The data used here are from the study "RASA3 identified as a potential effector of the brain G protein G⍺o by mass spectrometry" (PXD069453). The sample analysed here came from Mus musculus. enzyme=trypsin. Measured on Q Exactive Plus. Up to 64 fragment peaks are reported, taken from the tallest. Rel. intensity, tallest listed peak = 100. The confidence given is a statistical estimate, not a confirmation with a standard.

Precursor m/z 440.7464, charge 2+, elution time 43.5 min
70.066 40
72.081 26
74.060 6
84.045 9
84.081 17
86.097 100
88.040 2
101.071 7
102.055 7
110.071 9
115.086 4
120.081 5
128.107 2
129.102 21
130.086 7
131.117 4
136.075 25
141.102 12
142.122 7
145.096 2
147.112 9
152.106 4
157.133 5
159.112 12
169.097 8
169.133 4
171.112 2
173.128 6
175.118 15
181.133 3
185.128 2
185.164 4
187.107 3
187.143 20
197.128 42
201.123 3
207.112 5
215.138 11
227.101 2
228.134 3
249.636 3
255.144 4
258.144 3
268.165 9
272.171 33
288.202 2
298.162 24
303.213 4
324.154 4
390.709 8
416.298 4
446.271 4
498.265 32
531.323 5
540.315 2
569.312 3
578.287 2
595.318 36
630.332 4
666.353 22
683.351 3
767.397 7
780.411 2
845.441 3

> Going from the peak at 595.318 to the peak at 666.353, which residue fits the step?
Delta = 71.035; match: alanine (A) (residue mass 71.037).

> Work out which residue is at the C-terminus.
The residue is arginine (R).

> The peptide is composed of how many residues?
It has 8 residues.

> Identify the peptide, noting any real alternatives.
LTAPPEPR
Estimated confidence: high
Also possible: none found

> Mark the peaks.
immonium L/I = 86.097, b2-H2O = 197.128, immonium P = 70.066, y5 = 595.318, y2 = 272.171, y4 = 498.265, y5++ = 298.162, y6 = 666.353, a2 = 187.143, y1 = 175.118, internal AP-CO = 141.102, b2 = 215.138, immonium E-H2O = 84.045, b3-H2O = 268.165, internal AP = 169.097, immonium E = 102.055, y7 = 767.397, immonium T = 74.060, y2-NH3 = 255.144, internal PPE = 324.154, y4++ = 249.636, y5-NH3 = 578.287, internal PE = 227.101

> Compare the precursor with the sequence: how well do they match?
Error -3.6 ppm vs. calculated m/z 440.7480.